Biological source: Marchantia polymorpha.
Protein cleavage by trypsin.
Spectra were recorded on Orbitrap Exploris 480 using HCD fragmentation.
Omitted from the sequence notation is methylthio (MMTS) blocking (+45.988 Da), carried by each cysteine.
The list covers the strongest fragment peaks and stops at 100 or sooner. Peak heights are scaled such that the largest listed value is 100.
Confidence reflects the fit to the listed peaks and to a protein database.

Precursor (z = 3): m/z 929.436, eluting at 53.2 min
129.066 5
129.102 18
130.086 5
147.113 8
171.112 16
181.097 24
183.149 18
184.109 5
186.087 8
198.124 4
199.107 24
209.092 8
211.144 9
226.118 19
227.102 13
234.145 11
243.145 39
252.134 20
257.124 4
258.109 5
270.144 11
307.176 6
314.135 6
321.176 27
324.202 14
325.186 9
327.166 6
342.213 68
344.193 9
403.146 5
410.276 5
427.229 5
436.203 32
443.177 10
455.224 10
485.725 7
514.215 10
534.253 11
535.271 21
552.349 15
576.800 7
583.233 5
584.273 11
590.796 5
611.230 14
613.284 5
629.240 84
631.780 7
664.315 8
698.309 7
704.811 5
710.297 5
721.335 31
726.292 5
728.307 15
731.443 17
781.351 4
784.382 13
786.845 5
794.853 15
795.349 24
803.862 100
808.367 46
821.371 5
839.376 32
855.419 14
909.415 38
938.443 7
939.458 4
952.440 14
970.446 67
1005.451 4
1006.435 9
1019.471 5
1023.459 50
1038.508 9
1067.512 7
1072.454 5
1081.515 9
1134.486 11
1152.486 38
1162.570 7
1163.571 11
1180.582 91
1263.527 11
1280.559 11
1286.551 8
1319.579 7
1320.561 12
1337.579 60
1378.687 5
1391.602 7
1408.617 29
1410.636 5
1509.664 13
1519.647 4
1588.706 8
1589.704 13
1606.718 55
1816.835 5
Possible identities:
  NKVPESEADPLPTAGQENTSGEVDSSK, probability 0.99
Modifications: none | Formula: C114H184N32O49 | Explained intensity: 82% | Source protein: Uncharacterized protein (AXG93_163s1270, A0A176VCA7) | Location: 233-259 | Peptide ends: one end was not made by the enzyme | Order taken from the database: N1-K2, P4-E7, Q16-E17
Fragment ions: 129.066 (internal-AG), 129.102 (y1-18), 130.086 (y1-17), 147.113 (y1), 171.112 (internal-PT-28), 181.097 (internal-PT-18), 183.149 (internal-PL-28), 186.087 (internal-GQ), 199.107 (internal-PT), 209.092 (internal-PE-18), 211.144 (internal-PL), 226.118 (b2-17), 227.102 (internal-PE), 234.145 (y2), 243.145 (b2), 252.134 (internal-PTA-18), 257.124 (internal-AGQ), 258.109 (internal-QE), 270.144 (internal-PTA), 314.135 (internal-PES), 321.176 (y3), 324.202 (b3-18), 325.186 (b3-17), 327.166 (internal-PTAG), 342.213 (b3), 403.146 (internal-SEAD), 436.203 (y4), 443.177 (internal-PESE), 455.224 (internal-PTAGQ), 485.725 (b9^2), 514.215 (internal-PESEA), 534.253 (b10^2), 535.271 (y5), 590.796 (b11^2), 629.240 (internal-PESEAD), 631.780 (y12-18^2), 664.315 (y6), 704.811 (y14^2), 721.335 (y7), 784.382 (b7), 794.853 (y16-18^2), 795.349 (y16-17^2), 803.862 (y16^2), 808.367 (y8), 855.419 (b8), 909.415 (y9), 952.440 (b9-18), 970.446 (b9), 1005.451 (y10-18), 1006.435 (y10-17), 1023.459 (y10), 1134.486 (y11-18), 1162.570 (b11-18), 1180.582 (b11), 1263.527 (y12-17), 1280.559 (y12), 1319.579 (y13-18), 1320.561 (y13-17), 1337.579 (y13), 1378.687 (b13), 1391.602 (y14-17), 1408.617 (y14), 1509.664 (y15), 1588.706 (y16-18), 1589.704 (y16-17), 1606.718 (y16)